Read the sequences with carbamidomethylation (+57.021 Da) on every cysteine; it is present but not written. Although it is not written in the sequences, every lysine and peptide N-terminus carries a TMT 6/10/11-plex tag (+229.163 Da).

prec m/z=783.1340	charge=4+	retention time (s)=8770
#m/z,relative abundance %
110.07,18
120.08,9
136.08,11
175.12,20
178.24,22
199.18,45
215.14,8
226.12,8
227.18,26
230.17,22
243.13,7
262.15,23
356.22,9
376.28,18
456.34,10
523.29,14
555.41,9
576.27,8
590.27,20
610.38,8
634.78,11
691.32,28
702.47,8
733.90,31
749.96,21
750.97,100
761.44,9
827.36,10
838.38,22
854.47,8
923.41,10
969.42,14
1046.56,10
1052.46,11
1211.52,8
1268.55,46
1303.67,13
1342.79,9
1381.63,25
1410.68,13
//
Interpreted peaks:
1268.55,y10
691.32,y5
1381.63,y11
230.17,whole tag
838.38,y6
590.27,y4
175.12,y1
110.07,Imm-H
969.42,y7
1303.67,y23-H2O^2
634.78,y10^2
136.08,Imm-Y
120.08,Imm-F
1211.52,y9
Sequence: EM(ox)NLIHAPQVADAILGNQMFTHYDR
ID confidence: 0.90
Formula: C134[13C]4H214N37[15N]O41S2; Calculated monoisotopic mass: 3128.5375 Da; Precursor mass error: -9.8 ppm; Intensity explained: 37%; Bond coverage: 8 of 24; Species: Felis catus; Specificity: one end was not made by the enzyme

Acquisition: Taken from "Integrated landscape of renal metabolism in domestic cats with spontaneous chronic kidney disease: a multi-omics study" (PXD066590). The analysed material came from Felis catus. Sample details: material: kidney medulla. Proteins were subjected to digestion with trypsin. Instrument for these spectra: Orbitrap Fusion Lumos.